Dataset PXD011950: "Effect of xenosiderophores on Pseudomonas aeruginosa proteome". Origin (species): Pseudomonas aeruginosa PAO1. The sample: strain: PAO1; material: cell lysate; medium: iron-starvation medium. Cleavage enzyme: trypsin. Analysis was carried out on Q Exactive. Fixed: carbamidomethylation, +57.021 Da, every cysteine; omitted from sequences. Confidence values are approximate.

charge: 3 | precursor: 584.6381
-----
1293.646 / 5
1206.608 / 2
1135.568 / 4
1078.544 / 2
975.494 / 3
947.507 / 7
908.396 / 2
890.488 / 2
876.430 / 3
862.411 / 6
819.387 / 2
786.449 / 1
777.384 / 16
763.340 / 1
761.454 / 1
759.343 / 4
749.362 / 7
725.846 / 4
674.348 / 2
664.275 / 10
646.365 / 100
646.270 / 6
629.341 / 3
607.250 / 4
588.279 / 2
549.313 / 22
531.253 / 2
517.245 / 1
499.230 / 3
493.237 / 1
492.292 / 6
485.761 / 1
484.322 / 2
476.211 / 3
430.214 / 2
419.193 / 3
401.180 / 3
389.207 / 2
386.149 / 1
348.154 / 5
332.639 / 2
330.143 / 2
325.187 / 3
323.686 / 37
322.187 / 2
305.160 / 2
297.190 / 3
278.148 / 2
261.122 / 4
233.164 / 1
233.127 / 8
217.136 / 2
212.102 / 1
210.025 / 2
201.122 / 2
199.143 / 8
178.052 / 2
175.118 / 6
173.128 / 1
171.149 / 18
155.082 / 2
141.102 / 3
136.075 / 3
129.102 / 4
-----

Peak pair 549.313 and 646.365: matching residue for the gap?
The residue mass of proline (P) is 97.053, which matches the gap of 97.052.

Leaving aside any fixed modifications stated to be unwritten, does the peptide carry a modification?
No.

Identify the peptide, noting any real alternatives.
1) VVPYSAGMGLMPGGIFR, confident, 99%

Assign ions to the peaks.
136.075 Y immonium
155.082 PG internal
171.149 a_2
175.118 y_1
199.143 b_2
212.102 PGG internal
233.127 PY-CO internal
261.122 PY internal
305.160 y_2-NH3
322.187 y_2
323.686 y_6++
325.187 PGGI internal
330.143 PYS-H2O internal
348.154 PYS internal
389.207 y_7++
419.193 PYSA internal
476.211 PYSAG internal
492.292 y_4
549.313 y_5
607.250 PYSAGM internal
629.341 y_6-NH3
646.365 y_6
674.348 b_7
777.384 y_15++
862.411 b_9
890.488 y_8
947.507 y_9
975.494 b_10
1078.544 y_10
1135.568 y_11
1206.608 y_12
1293.646 y_13